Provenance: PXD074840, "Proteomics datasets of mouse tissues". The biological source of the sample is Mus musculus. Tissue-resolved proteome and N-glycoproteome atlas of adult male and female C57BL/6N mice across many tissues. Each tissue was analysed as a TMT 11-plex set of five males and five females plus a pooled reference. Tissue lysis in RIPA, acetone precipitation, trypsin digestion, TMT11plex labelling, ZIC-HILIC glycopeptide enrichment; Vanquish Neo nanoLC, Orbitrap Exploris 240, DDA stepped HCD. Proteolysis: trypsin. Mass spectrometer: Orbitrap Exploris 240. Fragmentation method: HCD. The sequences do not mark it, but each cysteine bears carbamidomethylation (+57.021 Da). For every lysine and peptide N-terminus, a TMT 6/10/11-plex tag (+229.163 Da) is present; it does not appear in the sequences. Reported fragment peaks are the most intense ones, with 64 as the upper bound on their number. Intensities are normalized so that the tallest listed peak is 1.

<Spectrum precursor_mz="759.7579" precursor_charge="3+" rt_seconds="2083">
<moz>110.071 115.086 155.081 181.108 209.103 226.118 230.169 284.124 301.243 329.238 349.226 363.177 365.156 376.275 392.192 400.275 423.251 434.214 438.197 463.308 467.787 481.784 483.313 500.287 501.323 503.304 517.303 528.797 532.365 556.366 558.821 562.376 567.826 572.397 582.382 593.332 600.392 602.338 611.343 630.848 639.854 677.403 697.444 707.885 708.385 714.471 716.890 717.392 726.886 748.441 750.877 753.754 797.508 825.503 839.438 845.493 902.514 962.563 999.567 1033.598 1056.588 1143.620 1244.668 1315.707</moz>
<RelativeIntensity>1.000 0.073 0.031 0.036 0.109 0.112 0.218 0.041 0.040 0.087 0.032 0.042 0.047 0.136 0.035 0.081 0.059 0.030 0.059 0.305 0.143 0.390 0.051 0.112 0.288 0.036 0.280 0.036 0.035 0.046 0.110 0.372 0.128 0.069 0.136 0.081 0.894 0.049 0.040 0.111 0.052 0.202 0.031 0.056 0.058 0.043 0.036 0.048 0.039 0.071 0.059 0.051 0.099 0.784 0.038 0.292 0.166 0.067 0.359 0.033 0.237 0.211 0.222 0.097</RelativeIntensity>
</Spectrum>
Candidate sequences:
1. VATVPQHATSGPGPADVSK: 0.99
Calculated mass: 2276.2530 Da
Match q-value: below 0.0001
Stretches of unproven order: none
Identified fragments: 110.071 = imm. H, 155.081 = internal GP, 181.108 = internal HA-CO, 209.103 = internal HA, 226.118 = internal PQ, 230.169 = tag ion, 284.124 = internal PAD, 301.243 = a(1), 329.238 = b(1), 363.177 = internal PQH, 376.275 = y(1), 400.275 = b(2), 423.251 = y(6)++, 434.214 = internal PQHA, 438.197 = internal PGPAD, 463.308 = y(2), 481.784 = b(7)++, 483.313 = b(3)-H2O, 500.287 = y(8)++, 501.323 = b(3), 517.303 = b(8)++, 528.797 = y(9)++, 558.821 = b(9)-H2O++, 562.376 = y(3), 567.826 = b(9)++, 572.397 = a(4), 582.382 = b(4)-H2O, 600.392 = b(4), 602.338 = b(10)-H2O++, 611.343 = b(10)++, 630.848 = b(11)-H2O++, 639.854 = b(11)++, 677.403 = y(4), 697.444 = b(5), 707.885 = b(13)-H2O++, 708.385 = b(13)-H2O++ M+1, 716.890 = b(13)++, 717.392 = b(13)++ M+1, 726.886 = y(13)++, 748.441 = y(5), 753.754 = parent-H2O+++, 797.508 = a(6), 825.503 = b(6), 839.438 = y(15)++, 845.493 = y(6), 902.514 = y(7), 962.563 = b(7), 999.567 = y(8), 1033.598 = b(8), 1056.588 = y(9), 1143.620 = y(10), 1244.668 = y(11), 1315.707 = y(12)